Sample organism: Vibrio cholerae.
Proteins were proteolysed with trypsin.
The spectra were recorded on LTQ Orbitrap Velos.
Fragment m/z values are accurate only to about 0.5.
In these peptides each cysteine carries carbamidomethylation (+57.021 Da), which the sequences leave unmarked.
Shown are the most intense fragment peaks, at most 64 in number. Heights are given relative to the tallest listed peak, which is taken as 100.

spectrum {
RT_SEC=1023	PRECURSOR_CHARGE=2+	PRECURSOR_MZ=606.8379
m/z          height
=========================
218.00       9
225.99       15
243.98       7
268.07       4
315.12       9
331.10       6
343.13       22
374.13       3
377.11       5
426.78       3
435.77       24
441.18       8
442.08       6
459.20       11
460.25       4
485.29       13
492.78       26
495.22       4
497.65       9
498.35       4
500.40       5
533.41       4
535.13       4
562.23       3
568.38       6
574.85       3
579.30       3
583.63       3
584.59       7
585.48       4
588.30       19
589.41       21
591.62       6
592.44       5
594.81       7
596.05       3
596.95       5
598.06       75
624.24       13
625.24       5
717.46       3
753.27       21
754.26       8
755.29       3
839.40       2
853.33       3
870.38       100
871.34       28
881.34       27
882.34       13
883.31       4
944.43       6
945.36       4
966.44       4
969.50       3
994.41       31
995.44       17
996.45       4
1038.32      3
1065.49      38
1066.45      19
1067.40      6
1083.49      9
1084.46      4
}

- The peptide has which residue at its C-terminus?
  That is arginine (R).

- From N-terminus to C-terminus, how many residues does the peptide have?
  Number of residues: 12.

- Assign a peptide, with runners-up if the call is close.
  GSVVPANTIAQR
Certainty: 0.99

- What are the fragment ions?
  225.99 is b3-H2O | 243.98 is b3 | 315.12 is a4 | 343.13 is b4 | 374.13 is y3 | 435.77 is y8++ | 485.29 is y9++ | 588.30 is y5 | 598.06 is prec-H2O++ | 839.40 is b9 | 853.33 is y8-NH3 | 870.38 is y8 | 871.34 is y8 iso1 | 969.50 is y9

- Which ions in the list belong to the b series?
  b3, b4 and b9.